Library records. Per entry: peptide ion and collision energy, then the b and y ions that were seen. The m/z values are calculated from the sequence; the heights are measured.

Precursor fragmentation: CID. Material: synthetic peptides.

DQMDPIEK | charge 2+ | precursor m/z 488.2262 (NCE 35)
147.11, 19 = y1
244.09, 439 = b2
276.16, 59 = y2
301.16, 2 = y5(2+)
375.13, 85 = b3
389.24, 49 = y3
430.71, 27 = y7(2+)
587.21, 8 = b5
601.32, 406 = y5
700.30, 29 = b6
732.36, 1000 = y6
829.34, 65 = b7
860.42, 1 = y7

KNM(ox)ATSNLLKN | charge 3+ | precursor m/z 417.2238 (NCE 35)
131.08, 4 = y2(2+)
133.06, 102 = y1
231.11, 10 = b4(2+)
243.15, 17 = b2
244.17, 48 = y4(2+)
261.16, 161 = y2
281.64, 143 = b5(2+)
301.19, 98 = y5(2+)
325.15, 50 = b6(2+)
344.70, 107 = y6(2+)
374.24, 862 = y3
382.17, 130 = b7(2+)
390.18, 40 = b3
395.23, 132 = y7(2+)
430.75, 53 = y8(2+)
438.72, 1000 = b8(2+)
461.22, 39 = b4
487.32, 209 = y4
495.26, 287 = b9(2+)
559.31, 533 = b10(2+)
561.28, 56 = y10(2+)
562.27, 99 = b5
601.37, 114 = y5
649.30, 79 = b6
688.40, 56 = y6
763.34, 72 = b7
876.42, 16 = b8
989.51, 31 = b9

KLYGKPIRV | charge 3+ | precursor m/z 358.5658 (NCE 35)
121.60, 1 = b2(2+)
203.13, 1 = b3(2+)
231.64, 1 = b4(2+)
335.22, 20 = y6(2+)
344.21, 7 = b6(2+)
387.27, 181 = y3
400.76, 5 = b7(2+)
405.25, 40 = b3
462.27, 112 = b4
473.30, 1000 = y8(2+)
478.81, 40 = b8(2+)
484.32, 834 = y4
590.37, 137 = b5
612.42, 5 = y5
669.44, 46 = y6
687.42, 1 = b6
800.50, 1 = b7
832.50, 1 = y7

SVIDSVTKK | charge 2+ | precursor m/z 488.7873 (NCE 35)
147.11, 45 = y1
187.11, 278 = b2
238.17, 1 = y4(2+)
275.21, 23 = y2
281.68, 18 = y5(2+)
300.19, 56 = b3
339.20, 11 = y6(2+)
376.26, 63 = y3
395.74, 1000 = y7(2+)
415.22, 118 = b4
445.27, 131 = y8(2+)
475.32, 51 = y4
502.25, 11 = b5
562.36, 393 = y5
601.32, 31 = b6
677.38, 602 = y6
702.37, 19 = b7
790.47, 996 = y7
830.46, 124 = b8
889.54, 4 = y8

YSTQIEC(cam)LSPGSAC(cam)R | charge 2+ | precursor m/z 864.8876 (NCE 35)
251.10, 1 = b2
335.15, 27 = y2
352.15, 1 = b3
367.67, 4 = y7(2+)
406.19, 38 = y3
424.21, 1 = y8(2+)
480.21, 15 = b4
493.22, 25 = y4
504.22, 2 = y9(2+)
550.24, 29 = y5
593.29, 53 = b5
625.29, 4 = y11(2+)
647.29, 1000 = y6
689.32, 24 = y12(2+)
722.34, 50 = b6
734.33, 551 = y7
739.84, 71 = y13(2+)
783.36, 7 = y14(2+)
847.41, 154 = y8
882.37, 26 = b7
995.45, 158 = b8
1007.44, 209 = y9
1082.48, 238 = b9
1136.48, 335 = y10
1179.54, 11 = b10
1236.56, 11 = b11
1249.57, 108 = y11
1323.59, 27 = b12
1377.62, 12 = y12
1394.63, 21 = b13
1478.67, 4 = y13
1554.66, 25 = b14
1565.70, 1 = y14

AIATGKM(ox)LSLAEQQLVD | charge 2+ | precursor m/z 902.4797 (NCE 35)
256.17, 4 = b3
346.20, 18 = y3
357.21, 18 = b4
414.23, 6 = b5
445.24, 4 = b9(2+)
474.26, 42 = y4
537.30, 11 = b11(2+)
542.33, 37 = b6
602.31, 107 = y5
665.86, 46 = b13(2+)
689.37, 51 = b7
695.87, 8 = y12(2+)
724.38, 28 = y13(2+)
729.88, 385 = b14(2+)
731.36, 118 = y6
774.90, 113 = y14(2+)
786.43, 711 = b15(2+)
802.39, 472 = y7
802.45, 472 = b8
810.42, 91 = y15(2+)
835.96, 1000 = b16(2+)
889.48, 134 = b9
915.48, 60 = y8
1002.51, 714 = y9
1002.57, 714 = b10
1073.60, 408 = b11
1115.59, 27 = y10
1202.64, 244 = b12
1262.63, 18 = y11
1330.70, 155 = b13
1390.72, 10 = y12
1447.75, 30 = y13
1458.76, 80 = b14
1548.79, 8 = y14
1571.85, 10 = b15
1619.83, 3 = y15

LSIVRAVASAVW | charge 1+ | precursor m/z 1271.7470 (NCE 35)
413.28, 11 = b4
462.23, 5 = y4
533.27, 4 = y5
569.38, 205 = b5
632.34, 9 = y6
640.41, 64 = b6
703.38, 9 = y7
739.48, 96 = b7
810.52, 116 = b8
859.48, 73 = y8
897.55, 113 = b9
958.55, 93 = y9
968.59, 528 = b10
1067.66, 1000 = b11
1071.63, 90 = y10
1158.66, 45 = y11

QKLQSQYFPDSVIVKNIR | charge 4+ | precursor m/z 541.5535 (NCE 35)
175.12, 7 = y1
177.45, 1 = y4(3+)
210.47, 2 = y5(3+)
248.17, 2 = y6(3+)
249.66, 8 = b4(2+)
257.16, 7 = b2
281.19, 4 = y7(3+)
288.20, 4 = y2
293.17, 17 = b5(2+)
310.20, 6 = y8(3+)
315.21, 11 = y5(2+)
348.55, 58 = y9(3+)
357.20, 50 = b6(2+)
370.24, 10 = b3
380.90, 199 = y10(3+)
402.25, 47 = y3
421.28, 83 = y7(2+)
429.92, 101 = y11(3+)
438.73, 37 = b7(2+)
464.80, 104 = y8(2+)
484.27, 52 = y12(3+)
498.30, 66 = b4
512.27, 100 = b8(2+)
522.31, 62 = y9(2+)
526.96, 29 = y13(3+)
530.34, 66 = y4
555.97, 15 = y14(3+)
560.79, 3 = b9(2+)
570.84, 1000 = y10(2+)
585.34, 25 = b5
598.66, 9 = y15(3+)
618.31, 14 = b10(2+)
629.41, 40 = y5
636.35, 35 = y16(3+)
644.37, 569 = y11(2+)
663.70, 11 = b17(3+)
679.05, 57 = y17(3+)
711.36, 24 = b12(2+)
713.39, 26 = b6
725.91, 729 = y12(2+)
742.49, 29 = y6
789.94, 29 = y13(2+)
817.43, 3 = b14(2+)
833.45, 33 = y14(2+)
841.56, 16 = y7
876.46, 27 = b7
881.48, 5 = b15(2+)
897.48, 6 = y15(2+)
928.59, 6 = y8
938.50, 1 = b16(2+)
995.04, 1 = b17(2+)
1023.53, 10 = b8
1120.58, 1 = b9
1140.67, 1 = y10
1287.74, 1 = y11

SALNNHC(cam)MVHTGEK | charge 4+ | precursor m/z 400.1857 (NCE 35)
147.11, 6 = y1
159.08, 50 = b2
167.09, 1 = y3(2+)
191.10, 1 = y5(3+)
224.12, 1 = y6(3+)
272.16, 5 = b3
276.16, 1 = y2
286.15, 4 = y5(2+)
319.16, 9 = b6(2+)
321.15, 1 = y8(3+)
333.18, 5 = y3
335.68, 3 = y6(2+)
366.83, 6 = y9(3+)
386.20, 13 = b4
388.84, 23 = b10(3+)
401.20, 1 = y7(2+)
404.85, 2 = y10(3+)
422.52, 1 = b11(3+)
434.22, 15 = y4
441.53, 6 = b12(3+)
442.86, 87 = y11(3+)
464.69, 4 = b8(2+)
480.56, 1000 = y12(3+)
484.54, 9 = b13(3+)
500.25, 4 = b5
504.23, 101 = y13(3+)
514.23, 6 = b9(2+)
549.74, 5 = y9(2+)
571.28, 8 = y5
582.76, 3 = b10(2+)
606.77, 11 = y10(2+)
633.28, 1 = b11(2+)
637.31, 1 = b6
661.79, 1 = b12(2+)
663.79, 9 = y11(2+)
670.35, 3 = y6
720.33, 1 = y12(2+)
726.31, 1 = b13(2+)
797.34, 1 = b7
801.39, 1 = y7
961.42, 1 = y8
1027.44, 1 = b9

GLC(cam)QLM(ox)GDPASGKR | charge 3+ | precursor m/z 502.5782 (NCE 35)
152.11, 1 = y2(2+)
171.11, 45 = b2
175.12, 6 = y1
180.62, 1 = y3(2+)
224.14, 3 = y4(2+)
303.21, 8 = y2
308.18, 187 = y6(2+)
331.14, 68 = b3
360.24, 14 = y3
365.70, 16 = y7(2+)
394.21, 98 = y8(2+)
447.27, 27 = y4
459.20, 70 = b4
467.72, 126 = y9(2+)
518.30, 11 = y5
524.27, 172 = y10(2+)
572.29, 39 = b5
588.30, 169 = y11(2+)
615.36, 80 = y6
666.31, 4 = b13(2+)
668.31, 1000 = y12(2+)
719.32, 19 = b6
730.38, 4 = y7
776.34, 5 = b7
787.41, 5 = y8
891.37, 32 = b8
934.44, 1 = y9
1047.53, 1 = y10
1059.46, 1 = b10
1175.58, 1 = y11

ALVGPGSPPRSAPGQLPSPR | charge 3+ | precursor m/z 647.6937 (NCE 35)
185.13, 11 = b2
228.63, 14 = y4(2+)
272.17, 2 = y2
284.20, 40 = b3
285.17, 6 = y5(2+)
341.22, 69 = b4
349.20, 1 = y6(2+)
359.20, 3 = y3
426.24, 56 = y8(2+)
438.27, 5 = b5
456.26, 59 = y4
461.76, 5 = y9(2+)
466.77, 2 = b10(2+)
495.29, 22 = b6
505.27, 2 = y10(2+)
510.29, 5 = b11(2+)
545.80, 136 = b12(2+)
569.34, 15 = y5
582.32, 74 = b7
583.33, 22 = y11(2+)
594.33, 9 = b13(2+)
631.85, 13 = y12(2+)
679.38, 3 = b8
680.38, 423 = y13(2+)
686.87, 13 = b15(2+)
697.40, 7 = y6
723.89, 106 = y14(2+)
743.41, 47 = b16(2+)
752.40, 50 = y15(2+)
754.42, 10 = y7
776.43, 2 = b9
791.94, 11 = b17(2+)
800.93, 819 = y16(2+)
829.44, 1000 = y17(2+)
835.45, 5 = b18(2+)
851.47, 138 = y8
878.98, 357 = y18(2+)
922.51, 2 = y9
932.53, 1 = b10
1009.54, 5 = y10
1019.56, 2 = b11
1090.60, 22 = b12
1165.64, 1 = y11
1244.67, 1 = b14
1372.73, 1 = b15

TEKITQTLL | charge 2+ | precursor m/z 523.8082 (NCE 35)
231.10, 58 = b2
245.19, 55 = y2
287.17, 1 = b5(2+)
346.23, 91 = y3
351.20, 7 = b6(2+)
359.19, 93 = b3
401.72, 85 = b7(2+)
458.26, 1000 = b8(2+)
472.28, 87 = b4
473.28, 19 = y8(2+)
474.29, 90 = y4
573.32, 89 = b5
575.34, 53 = y5
688.42, 40 = y6
701.38, 203 = b6
802.43, 227 = b7
816.52, 137 = y7
915.51, 155 = b8
945.56, 2 = y8